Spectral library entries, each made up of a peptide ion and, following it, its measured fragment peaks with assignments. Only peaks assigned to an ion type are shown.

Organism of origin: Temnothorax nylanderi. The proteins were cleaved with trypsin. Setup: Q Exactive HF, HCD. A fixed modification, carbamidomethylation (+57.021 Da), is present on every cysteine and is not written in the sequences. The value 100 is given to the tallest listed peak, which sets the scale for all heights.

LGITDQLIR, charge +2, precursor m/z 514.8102
915.527 | 65 "y8"
858.499 | 22 "y7"
745.422 | 100 "y6"
644.373 | 33 "y5"
529.346 | 38 "y4"
288.204 | 14 "y2"
284.198 | 10 "b3"
271.178 | 6 "y2-NH3"
175.119 | 30 "y1"
171.113 | 67 "b2"
143.118 | 30 "a2"
Probability correct: 99%

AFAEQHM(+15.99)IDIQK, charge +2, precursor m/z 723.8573
1059.459 | 47 "b9"
995.459 | 36 "b9-CH4SO"
900.467 | 36 "y7"
692.361 | 38 "prec-CH4SO²⁺ isotope"
691.855 | 38 "prec-CH4SO²⁺"
684.313 | 25 "b6"
616.374 | 26 "y5"
388.261 | 32 "y3"
290.150 | 40 "b3"
275.172 | 31 "y2"
258.145 | 51 "y2-NH3"
257.161 | 31 "y2-H2O"
219.113 | 100 "b2"
191.118 | 100 "a2"
Probability correct: 99%

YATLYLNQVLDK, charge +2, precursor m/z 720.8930
1206.674 | 19 "y10"
1105.627 | 23 "y9"
992.536 | 82 "y8"
829.482 | 47 "y7"
716.396 | 48 "y6"
474.293 | 31 "y4"
455.264 | 19 "int(LNQV)"
378.204 | 23 "int(TLY)"
375.222 | 33 "y3"
356.194 | 20 "int(LNQ)"
336.156 | 49 "b3"
318.145 | 55 "b3-H2O"
262.141 | 34 "y2"
235.108 | 100 "b2"
207.114 | 88 "a2"
Probability correct: 99%

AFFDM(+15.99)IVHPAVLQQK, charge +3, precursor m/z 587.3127
1019.598 | 10 "y9"
920.531 | 21 "y8"
903.522 | 5 "y8-NH3"
783.473 | 49 "y7"
771.413 | 10 "y13²⁺"
766.438 | 4 "y7-NH3"
739.415 | 11 "y13-CH4SO²⁺"
697.881 | 10 "y12²⁺"
686.419 | 6 "y6"
665.877 | 6 "y12-CH4SO²⁺"
640.368 | 6 "y11²⁺"
615.386 | 7 "y5"
608.362 | 5 "y11-CH4SO²⁺"
523.226 | 7 "int(FDM(+15.99)I)"
516.316 | 9 "y4"
509.306 | 4 "int(PAVLQ)"
475.227 | 5 "int(DM(+15.99)IV)"
460.772 | 8 "y8²⁺"
403.233 | 4 "y3"
392.243 | 6 "y7²⁺"
386.205 | 6 "y3-NH3"
385.222 | 5 "y3-H2O"
376.155 | 7 "int(DM(+15.99)I)"
275.172 | 7 "y2"
268.166 | 5 "int(PAV)"
263.104 | 4 "int(FD)"
263.070 | 10 "int(DM(+15.99))"
258.144 | 12 "y2-NH3"
257.162 | 7 "y2-H2O"
237.134 | 5 "int(VH)"
219.113 | 26 "b2"
191.118 | 100 "a2"
Probability correct: 99%